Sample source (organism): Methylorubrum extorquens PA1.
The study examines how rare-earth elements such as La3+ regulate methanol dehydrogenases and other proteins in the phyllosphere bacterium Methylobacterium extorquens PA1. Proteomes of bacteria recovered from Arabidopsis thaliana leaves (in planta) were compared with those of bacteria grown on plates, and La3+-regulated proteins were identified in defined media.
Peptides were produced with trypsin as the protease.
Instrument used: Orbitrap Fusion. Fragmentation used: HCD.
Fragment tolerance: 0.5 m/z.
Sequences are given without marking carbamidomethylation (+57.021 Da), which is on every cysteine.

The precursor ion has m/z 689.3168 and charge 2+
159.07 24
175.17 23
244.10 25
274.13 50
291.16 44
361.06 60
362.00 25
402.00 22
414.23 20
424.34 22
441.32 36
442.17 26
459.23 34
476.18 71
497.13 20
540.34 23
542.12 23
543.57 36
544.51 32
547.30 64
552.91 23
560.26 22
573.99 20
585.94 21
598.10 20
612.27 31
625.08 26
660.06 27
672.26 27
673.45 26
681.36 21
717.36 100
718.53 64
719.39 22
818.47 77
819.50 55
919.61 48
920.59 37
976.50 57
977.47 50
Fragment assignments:
y7	717.36
y8	818.47
y4	476.18
y5	547.30
y3	361.06
y10	976.50
b3	274.13
y9	919.61
b5	459.23
b2	159.07
b6-H2O	542.12
y11++	552.91
y1	175.17
b6	560.26
Proposed sequence: TGDQGTTGLAN(+0.98)GER, confident, 98%
Monoisotopic mass: 1376.6168 Da; Error: +1.6 ppm; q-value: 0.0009; Taxon: Methylorubrum extorquens; Neutral mass: 1376.619 Da